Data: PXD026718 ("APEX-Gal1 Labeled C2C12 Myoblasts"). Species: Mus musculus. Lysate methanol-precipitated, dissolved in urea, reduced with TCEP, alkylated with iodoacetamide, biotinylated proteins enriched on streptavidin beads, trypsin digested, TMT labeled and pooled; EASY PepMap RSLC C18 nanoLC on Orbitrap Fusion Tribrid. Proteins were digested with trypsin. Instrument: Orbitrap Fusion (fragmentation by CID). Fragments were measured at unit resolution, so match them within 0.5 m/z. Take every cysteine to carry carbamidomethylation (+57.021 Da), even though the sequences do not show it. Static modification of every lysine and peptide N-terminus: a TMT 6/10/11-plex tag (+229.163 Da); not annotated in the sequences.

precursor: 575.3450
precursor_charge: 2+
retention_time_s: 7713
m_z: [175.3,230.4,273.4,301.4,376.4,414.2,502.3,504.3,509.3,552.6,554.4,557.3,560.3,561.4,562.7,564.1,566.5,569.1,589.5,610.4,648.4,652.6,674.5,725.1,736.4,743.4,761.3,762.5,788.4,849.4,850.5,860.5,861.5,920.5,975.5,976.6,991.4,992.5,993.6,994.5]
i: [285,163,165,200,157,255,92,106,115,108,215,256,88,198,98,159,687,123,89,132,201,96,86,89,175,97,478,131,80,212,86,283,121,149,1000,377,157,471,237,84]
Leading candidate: ALFSLVDR - very high
Mods: only the fixed ones
Chemical formula: C50[13C]4H89N12[15N]O14
Protein match: Atrial natriuretic peptide receptor 3 (Npr3, P70180)
Position in protein: 107-114
Organism: Mus musculus
Order taken from the database: none
What each peak is: 414.2: b2, 502.3: y4, 561.4: b3, 566.5: precursor-H2O++, 648.4: b4, 736.4: y6, 743.4: b5-H2O, 761.3: b5, 849.4: y7, 850.5: y7 isotope, 860.5: b6, 861.5: b6 isotope, 975.5: b7, 976.6: b7 isotope